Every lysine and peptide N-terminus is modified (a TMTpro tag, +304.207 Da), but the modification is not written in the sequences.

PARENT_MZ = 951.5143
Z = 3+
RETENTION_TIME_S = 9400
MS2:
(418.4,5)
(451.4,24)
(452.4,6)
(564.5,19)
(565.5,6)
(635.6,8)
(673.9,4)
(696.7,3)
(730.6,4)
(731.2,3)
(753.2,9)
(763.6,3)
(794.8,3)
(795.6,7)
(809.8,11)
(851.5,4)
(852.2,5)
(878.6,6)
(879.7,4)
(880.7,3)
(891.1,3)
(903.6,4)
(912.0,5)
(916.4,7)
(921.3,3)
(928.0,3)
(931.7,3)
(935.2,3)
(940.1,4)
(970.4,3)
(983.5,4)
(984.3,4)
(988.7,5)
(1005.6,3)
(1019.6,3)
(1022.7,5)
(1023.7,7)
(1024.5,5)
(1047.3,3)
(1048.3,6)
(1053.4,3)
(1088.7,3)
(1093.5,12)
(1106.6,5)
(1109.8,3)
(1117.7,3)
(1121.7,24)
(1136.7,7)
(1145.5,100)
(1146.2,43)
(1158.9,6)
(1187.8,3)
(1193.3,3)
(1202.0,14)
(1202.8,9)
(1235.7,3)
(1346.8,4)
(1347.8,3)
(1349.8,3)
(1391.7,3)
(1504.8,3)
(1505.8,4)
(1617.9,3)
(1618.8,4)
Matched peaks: y1 (451.4), y2 (564.5), y3 (635.6), y4 (763.6), y5 (878.6), y8 (1235.7), b1 (418.4), b6 (903.6), b10 (1391.7), b11 (1504.8), b11 2+ (753.2), b12 (1617.9), b12 2+ (809.8), b14 2+ (931.7), b17 2+ (1109.8), b18 2+ (1145.5), b19 2+ (1202.0), y7-H2O (1088.7), y1 13C (452.4), y2 13C (565.5), y5 13C (879.7), b11 13C (1505.8)
Matches:
  LSVGLEDEEDLLEDLDQALK - very likely, 90%
PTMs: only the fixed ones | Mass error: +0.4 ppm | Bonds covered: 11 of 19 | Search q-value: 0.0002 | Species: Homo sapiens

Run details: Organism: Homo sapiens. Recorded for this sample: strain: HEK293T; material: cultured cells; extract: AHA-labelled newly synthesized proteins, streptavidin enrichment. The digestion used trypsin. MS2 spectra: CID, acquired on Orbitrap Fusion Lumos. Fragment tolerance: 0.5 m/z.